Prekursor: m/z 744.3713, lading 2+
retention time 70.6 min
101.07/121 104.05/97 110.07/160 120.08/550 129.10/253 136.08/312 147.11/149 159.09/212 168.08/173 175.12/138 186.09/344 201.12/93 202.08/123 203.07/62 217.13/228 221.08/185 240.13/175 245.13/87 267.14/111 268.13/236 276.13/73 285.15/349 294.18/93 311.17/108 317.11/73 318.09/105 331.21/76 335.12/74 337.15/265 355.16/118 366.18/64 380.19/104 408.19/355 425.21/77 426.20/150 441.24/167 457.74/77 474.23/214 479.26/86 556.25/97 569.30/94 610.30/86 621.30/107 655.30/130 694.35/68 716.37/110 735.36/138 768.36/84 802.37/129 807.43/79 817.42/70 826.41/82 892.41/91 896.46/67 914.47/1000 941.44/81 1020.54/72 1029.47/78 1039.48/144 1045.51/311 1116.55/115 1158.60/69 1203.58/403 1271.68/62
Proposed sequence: QGVSAMPTFQFFK (99%)
Elemental formula: C70H102N16O18S | Calculated monoisotopic mass: 1486.7279 Da | Error: +0.1 ppm | Intensity explained: 59% | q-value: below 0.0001 | Observed mass: 1486.728 Da | Residues whose order the peaks leave open: Q1-G2
Marked peaks: 914.47 y7, 120.08 immonium F, 1203.58 y10, 285.15 b3, 186.09 b2, 1045.51 y8, 129.10 y1-H2O, 268.13 b3-NH3, 474.23 PTFQ internal, 168.08 b2-H2O, 441.24 y3, 426.20 b5-NH3, 147.11 y1, 735.36 parent-H2O++, 101.07 a1, 355.16 b4-NH3, 1116.55 y9, 267.14 b3-H2O, 716.37 y5, 621.30 PTFQF internal, 104.05 immonium M, 556.25 b6-H2O, 569.30 y4, 294.18 y2, 768.36 PTFQFF internal, 1029.47 b10-H2O, 457.74 y7++, 425.21 b5-H2O, 276.13 FQ internal, 817.42 y6, 896.46 y7-H2O

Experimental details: The sample was obtained from Actinia fragacea. Sample details: material: nematocysts; extract: SDT buffer protein extract, trypsin digest. The protease used was trypsin. Source instrument: Q Exactive HF.